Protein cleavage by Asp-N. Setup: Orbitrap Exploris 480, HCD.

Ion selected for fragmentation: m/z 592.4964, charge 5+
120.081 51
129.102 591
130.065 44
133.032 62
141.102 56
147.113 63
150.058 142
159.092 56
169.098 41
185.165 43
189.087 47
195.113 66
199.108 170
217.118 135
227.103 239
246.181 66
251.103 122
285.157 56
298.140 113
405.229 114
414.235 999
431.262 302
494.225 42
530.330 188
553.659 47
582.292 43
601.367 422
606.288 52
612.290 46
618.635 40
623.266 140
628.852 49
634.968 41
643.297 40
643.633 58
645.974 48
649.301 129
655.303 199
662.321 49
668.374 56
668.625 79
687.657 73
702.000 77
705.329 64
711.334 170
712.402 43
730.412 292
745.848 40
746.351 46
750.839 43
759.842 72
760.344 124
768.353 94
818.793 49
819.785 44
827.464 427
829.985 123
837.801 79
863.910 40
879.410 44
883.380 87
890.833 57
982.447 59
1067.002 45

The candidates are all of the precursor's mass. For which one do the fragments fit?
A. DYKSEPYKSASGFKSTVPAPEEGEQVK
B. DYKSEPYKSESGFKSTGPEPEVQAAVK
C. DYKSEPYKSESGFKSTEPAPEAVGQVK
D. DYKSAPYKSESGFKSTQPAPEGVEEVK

Best fit: C
Matched b and y ions by option: 5 for A, 7 for B, 17 for C and 4 for D.

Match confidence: firm, 99%
What each peak is:
| m/z | ion |
|---|---|
| 147.113 | y1 |
| 246.181 | y2 |
| 431.262 | y4 |
| 530.330 | y5 |
| 601.367 | y6 |
| 730.412 | y7 |
| 827.464 | y8 |
| 414.235 | y8²⁺ |
| 494.225 | b4 |
| 623.266 | b5 |
| 883.380 | b7 |
| 759.842 | b13²⁺ |
| 612.290 | b16³⁺ |
| 982.447 | b17²⁺ |
| 655.303 | b17³⁺ |
| 687.657 | b18³⁺ |
| 711.334 | b19³⁺ |
| 129.102 | y1-H2O |
| 712.402 | y7-H2O |
| 405.229 | y8-H2O²⁺ |
| 750.839 | b13-H2O²⁺ |
| 251.103 | a2 |
| 141.102 | int. PA-CO |
| 169.098 | int. PA |
| 189.087 | int. ST |
| 199.108 | int. EP-CO |
| 227.103 | int. EP |
| 285.157 | int. VGQ |
| 298.140 | int. EPA |
| 582.292 | int. PEAVGQ |
| 120.081 | imm F |
| 760.344 | b13²⁺ M+1 |